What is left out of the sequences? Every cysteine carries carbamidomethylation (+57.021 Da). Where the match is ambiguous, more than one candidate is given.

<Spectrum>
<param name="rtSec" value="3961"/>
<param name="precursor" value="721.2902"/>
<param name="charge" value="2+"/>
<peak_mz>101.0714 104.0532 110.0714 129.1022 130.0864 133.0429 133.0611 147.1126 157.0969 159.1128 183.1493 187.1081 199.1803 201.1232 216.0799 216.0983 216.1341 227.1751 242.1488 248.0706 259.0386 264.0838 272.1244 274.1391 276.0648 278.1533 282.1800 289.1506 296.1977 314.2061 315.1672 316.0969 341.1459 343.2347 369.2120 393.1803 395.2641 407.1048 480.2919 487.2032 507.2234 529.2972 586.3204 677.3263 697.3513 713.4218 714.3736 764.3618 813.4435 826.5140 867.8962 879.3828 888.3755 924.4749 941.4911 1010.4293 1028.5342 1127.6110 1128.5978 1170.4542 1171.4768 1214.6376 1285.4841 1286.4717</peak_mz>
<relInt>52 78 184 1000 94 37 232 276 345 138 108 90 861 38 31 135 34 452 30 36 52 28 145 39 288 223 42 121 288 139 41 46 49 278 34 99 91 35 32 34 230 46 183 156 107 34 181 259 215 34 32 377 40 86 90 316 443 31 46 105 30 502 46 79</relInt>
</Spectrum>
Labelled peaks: 129.10 is a2 | 879.38 is y8 | 157.10 is b2 | 1010.43 is y9 | 147.11 is y1 | 764.36 is y7 | 507.22 is y4 | 278.15 is y2 | 677.33 is y6 | 272.12 is b3 | 1170.45 is y10 | 393.18 is y3 | 130.09 is y1-17 | 104.05 is imm. M | 1285.48 is y11 | 133.04 is imm. C(cam) | 407.10 is int(DCM)
Peptide call: GVDCMDSGINDMK (0.99)
Modified residues: only the fixed ones | Calculated mass: 1440.5683 Da | Error: -1.7 ppm | Backbone bonds with an ion: 10 of 12 | Order not shown by the fragments: G1-V2, G8-I9

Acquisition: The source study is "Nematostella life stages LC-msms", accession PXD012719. The sample is from Nematostella vectensis. enzyme=trypsin. Fragmentation: HCD; instrument: Q Exactive.